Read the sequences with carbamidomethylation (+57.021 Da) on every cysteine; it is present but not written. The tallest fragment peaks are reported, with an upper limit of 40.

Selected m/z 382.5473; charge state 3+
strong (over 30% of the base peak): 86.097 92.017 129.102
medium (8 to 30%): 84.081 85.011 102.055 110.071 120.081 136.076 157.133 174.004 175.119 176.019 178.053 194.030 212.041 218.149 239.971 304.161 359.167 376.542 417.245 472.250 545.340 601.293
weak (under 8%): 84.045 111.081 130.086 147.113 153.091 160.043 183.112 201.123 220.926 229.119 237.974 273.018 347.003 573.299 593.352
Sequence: SRDLEKLER (99%)
Chemical formula: C47H84N16O17; Calculated mass: 1144.6200 Da; Mass error: +0.0 ppm; Species: Pseudomonas aeruginosa; Measured neutral mass: 1144.620 Da
Fragment ions: 86.097 imm(L/I); 84.081 imm(K-NH3); 417.245 y3; 359.167 b3; 175.119 y1; 601.293 b5; 472.250 b4; 304.161 y2; 102.055 imm(E); 545.340 y4; 376.542 precursor-H2O 3+; 84.045 imm(E-H2O); 573.299 a5

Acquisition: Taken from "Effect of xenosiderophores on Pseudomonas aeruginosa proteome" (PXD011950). The sample was prepared from Pseudomonas aeruginosa PAO1. Conditions of this sample: strain: PAO1; material: cell lysate; medium: iron-starvation medium. Proteins were cut into peptides with trypsin. Mass spectrometer: Q Exactive.